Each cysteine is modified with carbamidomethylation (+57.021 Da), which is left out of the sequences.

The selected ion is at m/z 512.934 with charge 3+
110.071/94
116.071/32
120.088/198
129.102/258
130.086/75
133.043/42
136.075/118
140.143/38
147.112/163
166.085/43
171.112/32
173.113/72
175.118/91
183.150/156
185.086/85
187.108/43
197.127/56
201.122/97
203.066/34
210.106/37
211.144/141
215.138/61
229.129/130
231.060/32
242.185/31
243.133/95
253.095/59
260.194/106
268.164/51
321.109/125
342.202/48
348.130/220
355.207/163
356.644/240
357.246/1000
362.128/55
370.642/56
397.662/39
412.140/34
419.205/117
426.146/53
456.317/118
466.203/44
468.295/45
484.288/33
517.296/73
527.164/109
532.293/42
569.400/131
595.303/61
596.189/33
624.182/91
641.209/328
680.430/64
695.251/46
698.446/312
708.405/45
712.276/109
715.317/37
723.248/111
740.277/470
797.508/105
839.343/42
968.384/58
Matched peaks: 147.112 y1 +K, 260.194 y2 +L, 357.246 y3 +P, 456.317 y4 +V, 569.400 y5 +I, 698.446 y6 +E, 797.508 y7 +V, 412.140 b3 +CNH, 527.164 b4 +D, 641.209 b5 +N, 321.109 b5^2+, 740.277 b6 +V, 370.642 b6^2+, 839.343 b7 +V, 968.384 b8 +E, 129.102 y1-H2O, 130.086 y1-NH3, 242.185 y2-H2O, 680.430 y6-H2O, 624.182 b5-NH3, 723.248 b6-NH3, 362.128 b6-NH3^2+, 133.043 a1, 712.276 a6, 183.150 internal-PL-CO, 197.127 internal-VP, 211.144 internal-PL, 215.138 internal-EI-CO, 243.133 internal-EI, 342.202 internal-VEI, 466.203 internal-HDNV, 110.071 H immonium
Leading candidate: CNHDNVVEIVPLK - secure, 99%
Theoretical neutral mass: 1535.7766 Da | Bonds covered: 10 of 12 | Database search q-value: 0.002 | Source protein: Mucin-2 (Muc2, Q80Z19) | Residues: 3836-3848 | Peptide ends: one end was not made by the enzyme

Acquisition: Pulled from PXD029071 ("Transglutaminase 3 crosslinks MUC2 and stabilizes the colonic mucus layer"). Derived from Mus musculus. Colonic mucus scraped, reduced, separated by composite agarose-PAGE, Alcian Blue stained; MUC2 bands excised, reduced/alkylated, in-gel digested with trypsin then AspN, C18 stage-tip desalted; LC-MS/MS on Q Exactive HF. Conditions of this sample: strain: C57BL/6N; material: colonic mucus, MUC2 gel band; genotype: wild type. Protein digestion was performed with trypsin. Tandem mass spectra were obtained on Q Exactive HF.